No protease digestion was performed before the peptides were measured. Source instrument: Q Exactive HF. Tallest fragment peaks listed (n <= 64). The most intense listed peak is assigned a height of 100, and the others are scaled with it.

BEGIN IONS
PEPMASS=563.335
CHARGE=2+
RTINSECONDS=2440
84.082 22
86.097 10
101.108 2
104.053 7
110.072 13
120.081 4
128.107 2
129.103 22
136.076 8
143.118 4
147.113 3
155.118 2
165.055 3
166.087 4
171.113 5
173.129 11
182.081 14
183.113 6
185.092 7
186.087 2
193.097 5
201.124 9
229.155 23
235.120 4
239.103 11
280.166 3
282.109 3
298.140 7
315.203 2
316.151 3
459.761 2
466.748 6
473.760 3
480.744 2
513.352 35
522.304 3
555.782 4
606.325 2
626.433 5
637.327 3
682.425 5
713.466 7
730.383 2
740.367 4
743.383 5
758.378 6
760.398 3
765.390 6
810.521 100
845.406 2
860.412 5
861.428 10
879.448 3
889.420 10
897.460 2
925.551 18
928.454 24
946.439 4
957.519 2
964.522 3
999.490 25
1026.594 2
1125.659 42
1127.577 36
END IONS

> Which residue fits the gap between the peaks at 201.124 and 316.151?
A gap of 115.027 fits aspartate (D), residue mass 115.027.

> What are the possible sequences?
1. VTDPSIPIRK - 99%

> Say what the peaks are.
m/z 810.521: y7
m/z 1125.659: p
m/z 513.352: y4
m/z 129.103: y1-H2O
m/z 84.082: immonium K-NH3
m/z 925.551: y8
m/z 173.129: a2
m/z 86.097: immonium L/I
m/z 201.124: b2
m/z 713.466: y6
m/z 298.140: b3-H2O
m/z 183.113: b2-H2O
m/z 626.433: y5
m/z 147.113: y1
m/z 316.151: b3
m/z 101.108: immonium K
m/z 1026.594: y9
Probably mixed in: KAYQDRLAY [z=2] - y1 182.081, y4 522.304, y5 637.327, y6 765.390, y7 928.454, y8 999.490